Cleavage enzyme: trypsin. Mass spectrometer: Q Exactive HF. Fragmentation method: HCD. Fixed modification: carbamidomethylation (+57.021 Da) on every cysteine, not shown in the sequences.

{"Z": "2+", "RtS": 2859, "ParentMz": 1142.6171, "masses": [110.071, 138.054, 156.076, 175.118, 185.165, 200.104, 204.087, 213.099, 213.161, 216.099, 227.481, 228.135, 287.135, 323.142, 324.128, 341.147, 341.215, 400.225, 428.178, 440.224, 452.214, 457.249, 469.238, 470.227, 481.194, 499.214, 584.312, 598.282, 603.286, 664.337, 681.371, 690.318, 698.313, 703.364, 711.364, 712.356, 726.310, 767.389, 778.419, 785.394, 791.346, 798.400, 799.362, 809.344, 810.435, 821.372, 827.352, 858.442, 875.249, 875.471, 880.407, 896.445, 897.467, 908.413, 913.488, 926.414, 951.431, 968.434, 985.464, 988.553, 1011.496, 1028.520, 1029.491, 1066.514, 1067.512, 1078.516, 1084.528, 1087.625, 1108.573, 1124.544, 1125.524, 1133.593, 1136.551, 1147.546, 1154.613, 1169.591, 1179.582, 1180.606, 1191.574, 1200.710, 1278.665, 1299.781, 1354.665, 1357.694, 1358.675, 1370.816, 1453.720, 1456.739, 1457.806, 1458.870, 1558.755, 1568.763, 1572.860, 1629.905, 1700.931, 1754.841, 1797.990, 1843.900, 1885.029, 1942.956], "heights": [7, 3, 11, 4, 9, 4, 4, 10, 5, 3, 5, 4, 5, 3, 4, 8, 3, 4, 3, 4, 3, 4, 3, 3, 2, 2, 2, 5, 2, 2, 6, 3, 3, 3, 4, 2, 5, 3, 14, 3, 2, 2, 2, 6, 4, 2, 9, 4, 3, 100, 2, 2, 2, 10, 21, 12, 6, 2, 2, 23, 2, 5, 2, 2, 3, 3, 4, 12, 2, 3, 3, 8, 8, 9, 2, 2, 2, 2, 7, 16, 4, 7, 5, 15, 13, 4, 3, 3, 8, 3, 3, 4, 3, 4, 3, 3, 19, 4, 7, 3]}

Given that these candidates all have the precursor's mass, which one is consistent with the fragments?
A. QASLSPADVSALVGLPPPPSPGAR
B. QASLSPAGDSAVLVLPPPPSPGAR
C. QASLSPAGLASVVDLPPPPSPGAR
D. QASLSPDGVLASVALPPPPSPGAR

QASLSPAGDSAVLVLPPPPSPGAR, option B. The b and y ion matches total 13 for A, 21 for B, 15 for C and 12 for D.

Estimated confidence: 0.99
Assignments: 175.118 (y(1)+), 681.371 (y(7)+), 778.419 (y(8)+), 875.471 (y(9)+), 988.553 (y(10)+), 1087.625 (y(11)+), 1200.710 (y(12)+), 1299.781 (y(13)+), 1370.816 (y(14)+), 1572.860 (y(16)+), 1629.905 (y(17)+), 200.104 (b(2)+), 287.135 (b(3)+), 400.225 (b(4)+), 584.312 (b(6)+), 712.356 (b(8)+), 985.464 (b(11)+), 1084.528 (b(12)+), 1700.931 (b(18)+), 1797.990 (b(19)+), 1885.029 (b(20)+), 664.337 (y(7)-NH3+), 858.442 (y(9)-NH3+), 469.238 (b(5)-H2O+), 470.227 (b(5)-NH3+), 968.434 (b(11)-NH3+), 1066.514 (b(12)-H2O+), 1067.512 (b(12)-NH3+), 1179.582 (b(13)-H2O+), 1180.606 (b(13)-NH3+), 1278.665 (b(14)-H2O+), 1133.593 (prec-H2O++), 185.165 (VL-CO internal), 213.161 (VL internal), 341.147 (PAGD internal), 428.178 (PAGDS internal), 499.214 (PAGDSA internal)